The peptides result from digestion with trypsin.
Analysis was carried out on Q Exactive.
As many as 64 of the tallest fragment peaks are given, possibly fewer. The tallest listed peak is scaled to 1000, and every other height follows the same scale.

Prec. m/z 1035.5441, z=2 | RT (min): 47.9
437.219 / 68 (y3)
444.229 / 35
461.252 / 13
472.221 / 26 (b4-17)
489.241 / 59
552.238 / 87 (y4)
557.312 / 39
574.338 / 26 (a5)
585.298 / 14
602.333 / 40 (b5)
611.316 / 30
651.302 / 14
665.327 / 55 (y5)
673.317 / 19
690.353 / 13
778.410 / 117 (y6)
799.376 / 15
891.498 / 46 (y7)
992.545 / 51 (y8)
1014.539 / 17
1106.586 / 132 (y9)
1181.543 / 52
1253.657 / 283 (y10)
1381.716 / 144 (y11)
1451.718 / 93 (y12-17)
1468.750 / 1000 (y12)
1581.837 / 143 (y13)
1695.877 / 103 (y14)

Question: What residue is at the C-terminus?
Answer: It is arginine (R).

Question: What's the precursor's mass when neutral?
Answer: A neutral mass of 2069.074 Da follows from (m/z − 1.00728) × 2.

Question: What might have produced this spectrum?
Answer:
#1 LFNNISQFNTILIDFDR (very strong, 99%)